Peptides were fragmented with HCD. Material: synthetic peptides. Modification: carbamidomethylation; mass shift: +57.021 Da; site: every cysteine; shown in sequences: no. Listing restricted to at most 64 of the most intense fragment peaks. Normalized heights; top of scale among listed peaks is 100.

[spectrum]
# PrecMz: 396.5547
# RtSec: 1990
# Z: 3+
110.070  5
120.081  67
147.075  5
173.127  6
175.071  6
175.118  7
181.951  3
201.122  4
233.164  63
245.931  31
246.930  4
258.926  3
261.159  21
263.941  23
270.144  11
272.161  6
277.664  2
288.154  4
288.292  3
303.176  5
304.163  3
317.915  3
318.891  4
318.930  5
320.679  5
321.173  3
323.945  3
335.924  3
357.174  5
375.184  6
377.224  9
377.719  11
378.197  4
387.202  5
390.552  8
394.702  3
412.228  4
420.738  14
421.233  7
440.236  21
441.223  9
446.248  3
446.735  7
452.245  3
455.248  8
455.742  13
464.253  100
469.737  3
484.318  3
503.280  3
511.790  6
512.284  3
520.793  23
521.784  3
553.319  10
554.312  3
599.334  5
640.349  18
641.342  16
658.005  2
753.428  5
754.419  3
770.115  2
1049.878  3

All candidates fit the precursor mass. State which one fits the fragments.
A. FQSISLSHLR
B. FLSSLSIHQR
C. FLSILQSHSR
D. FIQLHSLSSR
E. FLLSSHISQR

Choice B, FLSSLSIHQR. Matches (b and y ions) = 3 for A, 12 for B, 5 for C, 4 for D and 7 for E.

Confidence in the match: near certain, 99%
Assigned peaks:
mz,ion
110.070,H immonium
120.081,F immonium
147.075,SS-CO internal
173.127,LS-CO internal
175.071,SS internal
175.118,y1
201.122,LS internal
233.164,a2
261.159,b2
270.144,LSS-H2O internal
288.154,LSS internal
303.176,y2
320.679,y5^2+
375.184,SSLS internal
377.224,y6^2+
390.552,parent-H2O^3+
412.228,y7-NH3^2+
420.738,y7^2+
440.236,y3
455.248,y8-H2O^2+
455.742,y8-NH3^2+
464.253,y8^2+
511.790,y9-H2O^2+
512.284,y9-NH3^2+
520.793,y9^2+
553.319,y4
640.349,y5
753.428,y6